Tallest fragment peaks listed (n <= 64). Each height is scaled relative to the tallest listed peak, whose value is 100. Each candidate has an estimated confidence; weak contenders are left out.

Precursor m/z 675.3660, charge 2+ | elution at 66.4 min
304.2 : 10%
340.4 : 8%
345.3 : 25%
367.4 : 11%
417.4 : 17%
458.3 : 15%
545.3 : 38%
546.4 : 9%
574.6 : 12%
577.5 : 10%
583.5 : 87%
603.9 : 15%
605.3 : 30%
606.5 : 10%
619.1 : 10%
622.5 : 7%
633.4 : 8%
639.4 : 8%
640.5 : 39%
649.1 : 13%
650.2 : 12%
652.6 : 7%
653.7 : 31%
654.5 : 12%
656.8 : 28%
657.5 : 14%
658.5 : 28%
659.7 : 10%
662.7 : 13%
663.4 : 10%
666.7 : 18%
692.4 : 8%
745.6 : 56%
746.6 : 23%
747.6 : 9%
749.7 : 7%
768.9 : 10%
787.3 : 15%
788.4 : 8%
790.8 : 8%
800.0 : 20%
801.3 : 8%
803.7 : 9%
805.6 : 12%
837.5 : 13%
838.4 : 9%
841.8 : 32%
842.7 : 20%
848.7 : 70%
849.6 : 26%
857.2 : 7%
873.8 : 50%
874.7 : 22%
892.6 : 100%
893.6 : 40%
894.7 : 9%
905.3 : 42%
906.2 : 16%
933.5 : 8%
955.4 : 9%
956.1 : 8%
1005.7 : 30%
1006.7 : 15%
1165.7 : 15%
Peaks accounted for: y2 (304.2), y3 (417.4), y4 (545.3), y5 (658.5), y6 (745.6), y7 (892.6), y8 (1005.7), y9 (1165.7), y9++ (583.5), y10++ (619.1), b3 (345.3), b4 (458.3), b5 (605.3), b6 (692.4), b7 (805.6), b8 (933.5), b7-H2O (787.3), precursor-H2O++ (666.7), y4 isotope (546.4), b5 isotope (606.5), y5 isotope (659.7), y6 isotope (746.6), b7-H2O isotope (788.4), y7 isotope (893.6), y8 isotope (1006.7)
Putative IDs:
1. IAC(cam)IFSIQLER - firm, 99%
Modifications: carbamidomethylation on C3 | Calculated mass: 1348.7173 Da | Precursor mass error: +0.1 ppm | Intensity explained: 49% | Bond coverage: 9 of 10 | From protein: Brefeldin A-inhibited guanine nucleotide-exchange protein 1 (Arfgef1, G3X9K3) | Protein positions: 983-993 | Species: Mus musculus | Precursor neutral mass: 1348.717 Da | Order not shown by the fragments: E10-R11

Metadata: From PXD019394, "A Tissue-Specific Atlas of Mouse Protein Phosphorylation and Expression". The sample was sourced from Mus musculus. Part of a tissue atlas of mouse protein expression and phosphorylation across nine tissues. These runs hold brain protein expression profiled by GeLC-MS, with 12 gel slices, and testis phosphoproteome profiled by SCX fractionation and IMAC enrichment, with 12 fractions each injected twice. Sample details: run type: fraction series; material: brain; extract: whole proteome, in-gel tryptic digest; fraction: 3. Proteins were cut into peptides with trypsin. Acquisition: CID on LTQ Orbitrap. MS2 resolution: low (0.5 m/z tolerance).